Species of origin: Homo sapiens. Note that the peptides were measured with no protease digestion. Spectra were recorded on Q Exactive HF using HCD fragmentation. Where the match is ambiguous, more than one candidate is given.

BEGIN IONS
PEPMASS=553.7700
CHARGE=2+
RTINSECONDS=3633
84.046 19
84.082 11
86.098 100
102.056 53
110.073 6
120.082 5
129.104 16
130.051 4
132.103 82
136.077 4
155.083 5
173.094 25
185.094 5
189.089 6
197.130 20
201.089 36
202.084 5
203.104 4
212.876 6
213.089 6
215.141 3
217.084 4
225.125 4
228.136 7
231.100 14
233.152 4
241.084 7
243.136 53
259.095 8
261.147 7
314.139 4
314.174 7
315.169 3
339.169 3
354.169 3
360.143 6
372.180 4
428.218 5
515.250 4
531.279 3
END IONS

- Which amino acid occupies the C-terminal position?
  Leucine or isoleucine (L/I)

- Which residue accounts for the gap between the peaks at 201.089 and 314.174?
  The gap comes to 113.085. The residue that fits is leucine or isoleucine (L/I), residue mass 113.084.

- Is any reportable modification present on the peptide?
  No.

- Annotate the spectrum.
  {"y1 +L": 132.103, "y2 +E": 261.147, "b2 +AE": 201.089, "b3 +L": 314.174, "b4 +N": 428.218, "b5 +S": 515.250, "y2-H2O": 243.136, "y3-H2O": 372.180, "a2": 173.094, "int(TT-H2O)": 185.094, "int(ST)": 189.089, "int(NS)": 202.084, "int(TT)": 203.104, "int(TE-H2O)": 213.089, "int(LN)": 228.136, "int(TE)": 231.100, "int(EE-H2O)": 241.084, "int(EE)": 259.095, "int(LNS)": 315.169, "int(TEE)": 360.143, "imm(E-H2O)": 84.046, "imm(L/I)": 86.098, "imm(E)": 102.056}

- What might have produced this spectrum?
  AELNSTTEEL
Chance of being right: 0.99

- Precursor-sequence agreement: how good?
  Since the calculated m/z is 553.7642, the error works out to +10.4 ppm.

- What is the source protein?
  Kinesin-like protein KIF20A (KIF20A, O95235), residues 701 to 710.

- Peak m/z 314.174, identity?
  The annotation at m/z 314.174 is b3, which stands for the first 3 residues (AEL), charge 1+.